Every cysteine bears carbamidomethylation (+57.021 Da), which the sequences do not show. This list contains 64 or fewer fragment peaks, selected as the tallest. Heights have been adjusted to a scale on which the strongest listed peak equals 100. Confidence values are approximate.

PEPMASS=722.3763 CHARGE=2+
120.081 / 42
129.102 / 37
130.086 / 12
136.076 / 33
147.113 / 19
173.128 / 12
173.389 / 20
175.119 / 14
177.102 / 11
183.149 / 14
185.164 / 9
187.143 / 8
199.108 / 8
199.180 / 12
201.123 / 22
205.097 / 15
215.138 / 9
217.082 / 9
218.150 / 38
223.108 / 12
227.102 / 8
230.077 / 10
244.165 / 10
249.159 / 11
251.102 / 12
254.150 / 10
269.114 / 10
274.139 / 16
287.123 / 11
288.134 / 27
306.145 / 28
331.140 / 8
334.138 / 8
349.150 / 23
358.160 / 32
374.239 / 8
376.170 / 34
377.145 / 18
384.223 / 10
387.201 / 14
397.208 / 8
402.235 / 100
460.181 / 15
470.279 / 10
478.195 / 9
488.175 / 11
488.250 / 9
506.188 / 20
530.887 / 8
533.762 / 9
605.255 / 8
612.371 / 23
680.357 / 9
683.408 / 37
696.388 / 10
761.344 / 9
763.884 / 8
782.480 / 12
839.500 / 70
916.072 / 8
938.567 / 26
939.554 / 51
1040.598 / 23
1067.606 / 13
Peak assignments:
120.081 → imm(F)
129.102 → y1-H2O
130.086 → y1-NH3
147.113 → y1
230.077 → b3
334.138 → internal GFE
349.150 → a4
377.145 → b4
384.223 → y4-H2O
402.235 → y4
478.195 → a5
488.175 → b5-H2O
506.188 → b5
605.255 → b6
612.371 → y6
683.408 → y7
761.344 → b8
782.480 → y8
839.500 → y9
938.567 → y10
1067.606 → y11
Possible peptides:
1) DGGFEVGVAPIPGTK (near certain)
PTMs: none
Chemical formula: C65H102N16O21
Monoisotopic mass: 1442.7405 Da
Bonds covered: 9 of 14
Precursor neutral mass: 1442.738 Da
Order not shown by the fragments: D1-G3, P10-I11, P12-T14

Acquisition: Conditions of this sample: organism: human gut microbiota; material: fecal microbes (stool). Protein cleavage by trypsin. MS instrument: Orbitrap Fusion | fragmentation: HCD.